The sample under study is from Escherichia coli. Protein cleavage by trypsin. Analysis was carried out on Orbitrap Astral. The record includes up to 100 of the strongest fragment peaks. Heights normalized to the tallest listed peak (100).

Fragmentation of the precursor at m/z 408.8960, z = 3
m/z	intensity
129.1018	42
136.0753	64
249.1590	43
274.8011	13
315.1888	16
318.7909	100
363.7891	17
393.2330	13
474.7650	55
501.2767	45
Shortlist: {"YLYGVKPGATR": "90%"}
Formula: C57H89N15O15
Monoisotopic mass: 1223.6663 Da
Matched intensity: 58%
Bonds covered: 4 of 10
Observed mass: 1223.666 Da
Order not fixed by the main ion series: Y1-L2, G4-V5, P7-R11
Marked peaks:
imm. Y 136.0753
a2 249.1590
y6++ 315.1888
y8++ 393.2330
y9++ 474.7650
y5 501.2767